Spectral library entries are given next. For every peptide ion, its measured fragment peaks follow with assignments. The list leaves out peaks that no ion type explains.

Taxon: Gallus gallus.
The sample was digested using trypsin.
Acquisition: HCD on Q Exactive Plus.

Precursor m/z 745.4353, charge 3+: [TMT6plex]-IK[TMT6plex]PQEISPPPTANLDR
175.119	31	y1
185.092	17	SP internal
226.118	15	PQ internal
230.170	38	intact tag
343.254	13	b1
350.760	20	b2 2+
442.235	37	y8 2+
463.316	9	b4 2+
490.762	27	y9 2+
527.836	100	b5 2+
584.378	45	b6 2+
618.889	28	b7-H2O 2+
627.895	63	b7 2+
700.513	17	b2
786.408	25	y7
883.461	41	y8
980.515	51	y9
1054.662	10	b5
1067.548	32	y10
1180.635	9	y11
1254.776	14	b7
1534.793	14	y14
Certainty: very high, 99%

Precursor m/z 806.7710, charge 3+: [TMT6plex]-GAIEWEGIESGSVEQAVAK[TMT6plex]
102.055	7	Imm-E
143.117	12	GI-CO internal
159.091	15	Imm-W
171.112	9	GI internal
230.170	65	intact tag
358.228	25	b2
376.275	60	y1
443.319	11	a3
447.312	100	y2
471.312	34	b3
546.380	63	y3
600.353	44	b4
617.417	45	y4
728.451	9	y5-NH3
745.474	22	y5
786.430	26	b5
874.517	28	y6
915.474	39	b6
972.496	77	b7
1057.583	8	a8
1085.580	31	b8
1214.621	19	b9
1427.698	11	b12-H2O
Certainty: very high, 99%

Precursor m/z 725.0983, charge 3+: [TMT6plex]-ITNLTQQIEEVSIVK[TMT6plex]
101.071	12	Imm-Q
230.170	72	intact tag
376.275	100	y1
475.344	53	y2
558.341	12	b3
588.430	9	y3
637.384	13	y9 2+
671.423	23	b4
675.457	33	y4
772.472	19	b5
900.528	22	b6
1028.575	22	b7
1032.606	11	y7
Certainty: very high, 99%

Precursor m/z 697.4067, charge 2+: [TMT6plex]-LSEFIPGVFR
120.081	34	Imm-F
155.081	24	PG internal
158.091	11	y1-NH3
175.118	63	y1
230.169	100	intact tag
254.149	25	PGV internal
315.260	23	a1
343.254	29	b1
558.302	34	y5-NH3
559.328	41	b3
575.330	31	y5
688.405	13	y6
706.393	69	b4
819.476	64	b5
835.471	23	y7
973.554	33	b7
1051.546	52	y9
Certainty: very high, 99%

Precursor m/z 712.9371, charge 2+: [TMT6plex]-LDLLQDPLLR
101.071	4	Imm-Q
175.119	21	y1
183.149	6	PL-CO internal
211.144	9	PL internal
230.170	23	intact tag
271.177	5	y2-NH3
315.259	6	a1
324.228	4	PLL internal
343.254	9	b1
458.280	23	b2
481.311	6	y4-NH3
498.339	100	y4
571.365	13	b3
684.448	9	b4
812.503	7	b5
854.509	3	y7
927.533	53	b6
967.591	7	y8
1082.616	6	y9
1137.665	4	b8
Certainty: very high, 99%